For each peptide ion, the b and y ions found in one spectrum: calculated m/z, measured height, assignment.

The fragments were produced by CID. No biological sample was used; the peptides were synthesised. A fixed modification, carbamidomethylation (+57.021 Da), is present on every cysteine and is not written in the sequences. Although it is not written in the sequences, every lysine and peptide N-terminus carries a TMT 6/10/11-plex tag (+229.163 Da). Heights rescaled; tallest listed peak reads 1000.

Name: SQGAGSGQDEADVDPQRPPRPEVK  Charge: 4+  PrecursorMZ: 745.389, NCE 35
376.2757 / 10 "y1"
445.2608 / 20 "b2"
475.3441 / 30 "y2"
478.2910 / 1000 "y10 3+"
502.2823 / 10 "b3"
526.3267 / 100 "y7 2+"
549.6562 / 200 "y12 3+"
573.3194 / 30 "b4"
587.9985 / 10 "y13 3+"
604.3867 / 10 "y3"
611.6776 / 50 "y14 3+"
630.3409 / 30 "b5"
654.6917 / 170 "y15 3+"
668.4066 / 10 "y9 2+"
701.4395 / 70 "y4"
716.9329 / 70 "y10 2+"
717.3729 / 100 "b6"
735.7202 / 10 "y17 3+"
760.0385 / 20 "b20 3+"
774.3943 / 20 "b7"
802.7452 / 10 "y20 3+"
826.4243 / 10 "y21 3+"
835.4036 / 30 "b22 3+"
845.4314 / 30 "y22 3+"
888.1176 / 20 "y23 3+"
902.4529 / 20 "b8"
917.0126 / 30 "y14 2+"
964.4508 / 30 "b17 2+"
981.5339 / 30 "y15 2+"
1017.4799 / 60 "b9"
1146.5225 / 20 "b10"
1332.5865 / 50 "b12"
1546.6819 / 110 "b14"
1547.8855 / 80 "y11"

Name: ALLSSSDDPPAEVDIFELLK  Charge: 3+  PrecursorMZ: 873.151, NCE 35
376.2757 / 1000 "y1"
414.2914 / 34 "b2"
489.3598 / 621 "y2"
527.3754 / 86 "b3"
602.4438 / 259 "y3"
603.3708 / 138 "y8 2+"
614.4075 / 52 "b4"
701.4395 / 34 "b5"
731.4865 / 155 "y4"
751.9370 / 17 "y11 2+"
788.4716 / 34 "b6"
800.4634 / 190 "y12 2+"
857.9769 / 103 "y13 2+"
878.5549 / 69 "y5"
903.4985 / 69 "b7"
959.0063 / 34 "y15 2+"
991.6389 / 34 "y6"
1018.5255 / 465 "b8"
1102.5804 / 17 "y18 2+"
1106.6659 / 69 "y7"
1115.5781 / 52 "b9"
1205.7343 / 34 "y8"
1283.6681 / 69 "b11"
1412.7107 / 52 "b12"
1511.7791 / 52 "b13"
1626.8060 / 17 "b14"
1739.8901 / 69 "b15"

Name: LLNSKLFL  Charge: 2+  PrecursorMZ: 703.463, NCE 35
343.2543 / 200 "b1"
456.3383 / 140 "b2"
507.8392 / 370 "b5 2+"
532.3393 / 30 "y7 2+"
564.3813 / 490 "b6 2+"
570.3813 / 100 "b3"
637.9155 / 1000 "b7 2+"
657.4133 / 90 "b4"
749.5123 / 50 "y4"
836.5443 / 110 "y5"
950.5872 / 240 "y6"
1063.6713 / 270 "y7"

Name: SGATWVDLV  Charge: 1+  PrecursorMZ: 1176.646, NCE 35
374.2237 / 10 "b2"
445.2608 / 50 "b3"
546.3085 / 100 "b4"
732.3926 / 210 "y6"
803.4298 / 40 "y7"
831.4562 / 280 "b6"
946.4832 / 1000 "b7"
1059.5673 / 440 "b8"

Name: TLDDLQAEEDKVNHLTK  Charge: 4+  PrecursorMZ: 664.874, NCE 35
331.2179 / 20 "b1"
364.2368 / 70 "y4 2+"
376.2757 / 170 "y1"
421.2583 / 110 "y5 2+"
433.2834 / 210 "y7 3+"
444.3019 / 20 "b2"
470.7925 / 20 "y6 2+"
471.6257 / 60 "y8 3+"
477.3234 / 790 "y2"
514.6399 / 80 "y9 3+"
557.6541 / 20 "y10 3+"
559.3289 / 100 "b3"
581.3331 / 70 "y11 3+"
590.4075 / 400 "y3"
624.0193 / 30 "y12 3+"
649.4214 / 120 "y7 2+"
674.3558 / 450 "b4"
689.6968 / 1000 "b14 3+"
700.0563 / 60 "y14 3+"
706.9349 / 70 "y8 2+"
727.4664 / 660 "y4"
761.0740 / 110 "b16 3+"
771.4562 / 180 "y9 2+"
776.0933 / 40 "y16 3+"
787.4399 / 170 "b5"
835.9775 / 230 "y10 2+"
841.5093 / 100 "y5"
858.9564 / 150 "b11 2+"
871.4961 / 210 "y11 2+"
908.4907 / 290 "b12 2+"
915.4985 / 170 "b6"
935.5254 / 30 "y12 2+"
940.5778 / 30 "y6"
965.5121 / 500 "b13 2+"
986.5356 / 120 "b7"
1034.0416 / 60 "b14 2+"
1115.5781 / 50 "b8"
1244.6207 / 20 "b9"
1359.6477 / 70 "b10"

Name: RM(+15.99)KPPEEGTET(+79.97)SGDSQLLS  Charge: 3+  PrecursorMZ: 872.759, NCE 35
445.7859 / 263 "b3 2+"
547.3086 / 53 "y5"
607.3600 / 263 "b6 2+"
671.8813 / 316 "b7 2+"
719.3570 / 158 "y7"
750.9159 / 369 "b9 2+"
806.3890 / 263 "y8"
977.9709 / 105 "b13 2+"
987.4031 / 263 "y9"
1035.4844 / 1000 "b14 2+"
1079.0004 / 53 "b15 2+"
1143.0297 / 579 "b16 2+"
1199.5718 / 737 "b17 2+"

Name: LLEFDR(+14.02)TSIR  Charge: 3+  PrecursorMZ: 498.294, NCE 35
175.1190 / 170 "y1"
288.2030 / 30 "y2"
323.7034 / 1000 "y5 2+"
343.2543 / 110 "b1"
375.2350 / 110 "y3"
381.2169 / 20 "y6 2+"
454.7511 / 990 "y7 2+"
456.3383 / 190 "b2"
476.2827 / 280 "y4"
509.3002 / 80 "b6 2+"
519.2723 / 20 "y8 2+"
559.8240 / 40 "b7 2+"
575.8144 / 80 "y9 2+"
585.3809 / 610 "b3"
603.3400 / 380 "b8 2+"
646.3995 / 460 "y5"
659.8820 / 690 "b9 2+"
732.4493 / 110 "b4"
847.4763 / 440 "b5"
1205.6727 / 10 "b8"

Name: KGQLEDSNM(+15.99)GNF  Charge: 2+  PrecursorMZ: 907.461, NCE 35
484.1860 / 20 "y4"
565.3345 / 1000 "b6 2+"
587.4281 / 130 "b1"
598.2290 / 20 "y5"
608.8505 / 60 "b7 2+"
644.4496 / 30 "b2"
665.8720 / 410 "b8 2+"
685.2610 / 140 "y6"
739.3897 / 240 "b9 2+"
767.9004 / 90 "b10 2+"
772.5081 / 100 "b3"
800.2880 / 20 "y7"
824.9219 / 970 "b11 2+"
885.5922 / 190 "b4"
1014.6348 / 250 "b5"
1042.4146 / 20 "y9"
1129.6617 / 760 "b6"
1216.6937 / 70 "b7"
1227.4946 / 20 "y11"
1330.7367 / 90 "b8"

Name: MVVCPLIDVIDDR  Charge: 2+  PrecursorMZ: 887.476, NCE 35
290.1459 / 290 "y2"
361.2107 / 360 "b1"
405.1729 / 30 "y3"
460.2791 / 520 "b2"
518.2569 / 30 "y4"
559.3475 / 470 "b3"
617.3253 / 920 "y5"
719.3782 / 600 "b4"
732.3522 / 140 "y6"
816.4309 / 20 "b5"
845.4363 / 80 "y7"
929.5150 / 240 "b6"
958.5204 / 50 "y8"
1042.5991 / 240 "b7"
1055.5731 / 730 "y9"
1157.6260 / 1000 "b8"
1215.6038 / 570 "y10"
1256.6945 / 150 "b9"
1314.6722 / 560 "y11"
1369.7784 / 100 "b10"
1413.7406 / 370 "y12"
1484.8054 / 570 "b11"
1599.8324 / 320 "b12"

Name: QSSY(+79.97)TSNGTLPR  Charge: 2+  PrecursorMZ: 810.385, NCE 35
272.1717 / 760 "y2"
358.2288 / 800 "b1"
385.2558 / 240 "y3"
445.2608 / 350 "b2"
486.3035 / 170 "y4"
532.2928 / 130 "b3"
543.3250 / 1000 "y5"
544.7422 / 340 "y9 2+"
588.2582 / 20 "y10 2+"
631.7743 / 10 "y11 2+"
657.3679 / 240 "y6"
744.3999 / 440 "y7"
775.3225 / 270 "b4"
845.4476 / 180 "y8"
876.3702 / 130 "b5"
963.4022 / 110 "b6"
1077.4452 / 290 "b7"
1088.4772 / 100 "y9"
1134.4666 / 160 "b8"
1175.5093 / 260 "y10"
1235.5143 / 60 "b9"
1262.5413 / 660 "y11"
1348.5984 / 340 "b10"
1445.6511 / 260 "b11"

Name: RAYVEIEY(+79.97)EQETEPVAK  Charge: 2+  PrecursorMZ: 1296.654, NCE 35
376.2757 / 110 "y1"
386.2713 / 60 "b1"
447.3128 / 190 "y2"
457.3084 / 30 "b2"
546.3813 / 40 "y3"
620.3718 / 90 "b3"
630.3376 / 50 "y9 2+"
643.4340 / 1000 "y4"
719.4402 / 170 "b4"
751.8525 / 10 "y10 2+"
772.4766 / 110 "y5"
848.4828 / 400 "b5"
860.3951 / 10 "b11 2+"
872.9158 / 10 "y12 2+"
873.5243 / 240 "y6"
937.4371 / 30 "y13 2+"
961.5668 / 180 "b6"
975.4402 / 80 "b13 2+"
986.9713 / 50 "y14 2+"
1002.5669 / 70 "y7"
1023.9666 / 20 "b14 2+"
1068.5031 / 70 "y15 2+"
1073.5007 / 80 "b15 2+"
1090.6094 / 380 "b7"
1104.0216 / 20 "y16 2+"
1109.0193 / 40 "b16 2+"
1130.6255 / 120 "y8"
1259.6681 / 90 "y9"
1333.6390 / 30 "b8"
1462.6816 / 170 "b9"
1502.6978 / 160 "y10"
1590.7402 / 50 "b10"
1631.7404 / 20 "y11"
1719.7828 / 200 "b11"
1744.8243 / 130 "y12"
1820.8306 / 20 "b12"
1949.8732 / 410 "b13"
1972.9354 / 30 "y14"

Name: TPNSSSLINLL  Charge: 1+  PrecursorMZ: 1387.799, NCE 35
542.3136 / 30 "b3"
629.3456 / 50 "b4"
716.3776 / 90 "b5"
803.4097 / 220 "b6"
916.4937 / 520 "b7"
1029.5778 / 800 "b8"
1057.5887 / 290 "y10"
1143.6207 / 710 "b9"
1256.7048 / 1000 "b10"

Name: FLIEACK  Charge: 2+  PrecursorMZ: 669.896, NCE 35
376.2757 / 290 "y1"
377.2386 / 680 "b1"
490.3227 / 880 "b2"
536.3064 / 440 "y2"
603.4067 / 730 "b3"
607.3435 / 900 "y3"
732.4493 / 760 "b4"
736.3861 / 1000 "y4"
803.4865 / 260 "b5"
849.4702 / 830 "y5"
962.5542 / 710 "y6"
963.5171 / 350 "b6"